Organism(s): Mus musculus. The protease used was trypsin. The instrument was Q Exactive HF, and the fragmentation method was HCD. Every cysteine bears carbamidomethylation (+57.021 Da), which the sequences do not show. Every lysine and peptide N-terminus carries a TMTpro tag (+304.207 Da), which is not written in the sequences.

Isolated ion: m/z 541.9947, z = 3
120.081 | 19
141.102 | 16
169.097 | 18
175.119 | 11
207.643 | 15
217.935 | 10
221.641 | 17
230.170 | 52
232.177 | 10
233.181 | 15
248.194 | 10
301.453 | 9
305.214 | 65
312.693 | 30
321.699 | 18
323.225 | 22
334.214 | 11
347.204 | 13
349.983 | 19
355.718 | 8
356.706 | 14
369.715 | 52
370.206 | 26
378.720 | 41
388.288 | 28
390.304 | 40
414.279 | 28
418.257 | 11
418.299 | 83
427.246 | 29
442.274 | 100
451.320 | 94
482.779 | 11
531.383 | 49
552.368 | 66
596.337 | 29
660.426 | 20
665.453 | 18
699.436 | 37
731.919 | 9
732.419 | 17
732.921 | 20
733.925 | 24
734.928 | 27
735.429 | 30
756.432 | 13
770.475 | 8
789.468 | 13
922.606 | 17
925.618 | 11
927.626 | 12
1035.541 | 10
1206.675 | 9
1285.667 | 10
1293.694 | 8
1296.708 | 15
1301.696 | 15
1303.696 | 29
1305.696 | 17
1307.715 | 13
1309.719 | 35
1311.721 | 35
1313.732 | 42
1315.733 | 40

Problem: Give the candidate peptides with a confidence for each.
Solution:
1. ILEENNRK, 0.99

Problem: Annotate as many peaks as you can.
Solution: 451.32 y1, 418.26 y4(2+), 482.78 y5(2+), 1206.68 y7, 418.30 b1, 531.38 b2, 660.43 b3, 789.47 b4, 390.30 a1, 305.21 intact tag

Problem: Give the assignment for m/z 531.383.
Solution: At m/z 531.383: b2, corresponding to the first 2 residues (IL), charge 1+.

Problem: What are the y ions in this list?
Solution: y1, y4, y5 and y7.

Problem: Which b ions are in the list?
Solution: b1, b2, b3 and b4.

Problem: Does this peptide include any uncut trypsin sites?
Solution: Cleavage was missed after R7, for a total of 1.